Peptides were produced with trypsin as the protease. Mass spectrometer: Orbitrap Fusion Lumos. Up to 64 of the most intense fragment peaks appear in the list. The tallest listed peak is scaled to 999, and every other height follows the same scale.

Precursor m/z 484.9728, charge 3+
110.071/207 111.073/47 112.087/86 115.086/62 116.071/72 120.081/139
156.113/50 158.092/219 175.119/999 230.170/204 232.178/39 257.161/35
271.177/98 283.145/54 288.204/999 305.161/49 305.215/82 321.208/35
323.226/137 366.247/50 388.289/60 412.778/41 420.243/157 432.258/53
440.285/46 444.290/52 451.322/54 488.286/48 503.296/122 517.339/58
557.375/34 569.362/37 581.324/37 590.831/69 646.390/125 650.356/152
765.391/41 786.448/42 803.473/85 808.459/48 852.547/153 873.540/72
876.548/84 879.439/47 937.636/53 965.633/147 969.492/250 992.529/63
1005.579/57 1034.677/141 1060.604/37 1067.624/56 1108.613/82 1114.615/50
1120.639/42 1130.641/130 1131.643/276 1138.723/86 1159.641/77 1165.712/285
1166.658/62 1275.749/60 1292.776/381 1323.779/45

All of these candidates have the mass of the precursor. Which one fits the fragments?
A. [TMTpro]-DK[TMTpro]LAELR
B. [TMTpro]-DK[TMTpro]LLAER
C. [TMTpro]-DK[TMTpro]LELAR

Answer: A
b and y ions with a match: 8 for A, 6 for B and 6 for C.

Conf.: 0.95
Peak identities: y(1) at 175.119; y(2) at 288.204; y(4) at 488.286; y(6)^2 at 517.339; b(1) at 420.243; b(2) at 852.547; b(3) at 965.633; b(5) at 1165.712; y(1)-17 at 158.092; y(2)-17 at 271.177; a(3) at 937.636; Imm-R-17 at 112.087; cleaved tag at 305.215